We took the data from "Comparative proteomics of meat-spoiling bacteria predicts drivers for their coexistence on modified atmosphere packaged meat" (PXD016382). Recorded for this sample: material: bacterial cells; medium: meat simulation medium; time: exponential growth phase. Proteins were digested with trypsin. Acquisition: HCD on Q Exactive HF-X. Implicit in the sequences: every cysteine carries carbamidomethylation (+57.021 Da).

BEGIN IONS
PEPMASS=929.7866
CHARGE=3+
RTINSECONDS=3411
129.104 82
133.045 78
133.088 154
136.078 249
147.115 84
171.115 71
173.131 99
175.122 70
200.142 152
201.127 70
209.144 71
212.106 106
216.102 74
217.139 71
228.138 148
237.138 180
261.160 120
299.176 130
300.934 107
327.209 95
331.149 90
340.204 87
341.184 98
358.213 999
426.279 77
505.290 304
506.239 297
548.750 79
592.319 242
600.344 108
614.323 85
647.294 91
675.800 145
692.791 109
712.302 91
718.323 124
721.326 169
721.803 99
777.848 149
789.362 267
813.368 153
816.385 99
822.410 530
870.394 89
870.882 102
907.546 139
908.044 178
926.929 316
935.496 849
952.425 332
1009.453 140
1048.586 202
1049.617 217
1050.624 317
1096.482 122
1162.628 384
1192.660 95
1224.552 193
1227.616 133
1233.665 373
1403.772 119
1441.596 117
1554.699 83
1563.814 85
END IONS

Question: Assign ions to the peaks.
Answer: y1-H2O 129.104; imm C(cam) 133.045; imm Y 136.078; y1 147.115; int(GL) 171.115; int(NI-CO) 200.142; a2 209.144; int(PN) 212.106; int(SQ) 216.102; int(NI) 228.138; b2 237.138; y2 261.160; int(LAN) 299.176; int(CGL) 331.149; y3-H2O 340.204; y3-NH3 341.184; y3 358.213; y4 505.290; b5 506.239; b11++ 548.750; y5 592.319; b13++ 692.791; b14-H2O++ 712.302; b7 718.323; b15++ 777.848; b8 789.362; b16++ 813.368; y7 822.410; b17++ 870.394; b18++ 926.929; y8 935.496; b9 952.425; b10 1009.453; y9 1048.586; b11 1096.482; y10 1162.628; b12 1224.552; y11 1233.665; y13 1403.772; b14 1441.596; b15 1554.699; y14 1563.814

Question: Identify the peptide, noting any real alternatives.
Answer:
  HVGPDPDAYGSQCGLANIITESFPNK, firm

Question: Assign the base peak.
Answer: The ion at m/z 358.213 is y3, corresponding to the last 3 residues (PNK), charge 1+.

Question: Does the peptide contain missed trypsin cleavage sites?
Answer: None present.

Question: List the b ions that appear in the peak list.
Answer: b2, b5, b7, b8, b9, b10, b11, b12, b13, b14, b15, b16, b17 and b18.